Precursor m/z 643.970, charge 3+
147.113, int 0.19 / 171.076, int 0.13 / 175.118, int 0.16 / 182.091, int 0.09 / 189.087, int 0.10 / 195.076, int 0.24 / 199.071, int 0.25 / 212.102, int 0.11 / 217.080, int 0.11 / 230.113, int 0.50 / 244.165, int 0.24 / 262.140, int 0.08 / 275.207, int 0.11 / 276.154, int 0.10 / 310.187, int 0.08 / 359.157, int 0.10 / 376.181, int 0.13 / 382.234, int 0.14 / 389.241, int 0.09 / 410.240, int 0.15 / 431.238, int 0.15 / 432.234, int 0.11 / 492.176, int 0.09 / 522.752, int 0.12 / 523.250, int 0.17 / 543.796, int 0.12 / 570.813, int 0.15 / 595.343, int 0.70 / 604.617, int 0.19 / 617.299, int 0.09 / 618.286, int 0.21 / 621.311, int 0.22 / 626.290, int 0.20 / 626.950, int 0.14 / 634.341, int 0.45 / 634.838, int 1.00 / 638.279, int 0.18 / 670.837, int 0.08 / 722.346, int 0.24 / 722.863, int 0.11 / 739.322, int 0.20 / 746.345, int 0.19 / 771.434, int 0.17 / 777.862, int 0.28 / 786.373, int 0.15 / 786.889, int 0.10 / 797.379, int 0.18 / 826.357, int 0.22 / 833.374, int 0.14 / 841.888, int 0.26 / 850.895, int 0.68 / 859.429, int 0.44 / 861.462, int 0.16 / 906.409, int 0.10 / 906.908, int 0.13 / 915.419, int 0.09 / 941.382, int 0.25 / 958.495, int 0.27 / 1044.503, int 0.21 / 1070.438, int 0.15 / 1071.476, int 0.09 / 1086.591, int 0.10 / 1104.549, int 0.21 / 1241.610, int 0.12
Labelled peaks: 850.895 [y14^2], 230.113 [b2], 777.862 [y13-17^2], 841.888 [y14-18^2], 722.346 [y12^2], 621.311 [y10^2], 826.357 [b7], 1104.549 [y9], 147.113 [y1], 861.462 [y7], 786.373 [y13^2], 431.238 [y7^2], 906.908 [y15-17^2+i], 1241.610 [y10], 212.102 [b2-18], 359.157 [b3], 906.409 [y15-17^2], 276.154 [y2], 389.241 [y3], 670.837 [y11^2]
Possible peptides:
1. TQEQCVHNETKNELEK	0.99
Intensity explained: 32%
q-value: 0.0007
Measured neutral mass: 1928.888 Da
Order taken from the database: T1-Q2, N8-E9, T10-E13

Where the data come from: Species listed for the study: Homo sapiens and Mus musculus. Proteins were proteolysed with trypsin. The peptides were measured on Q Exactive.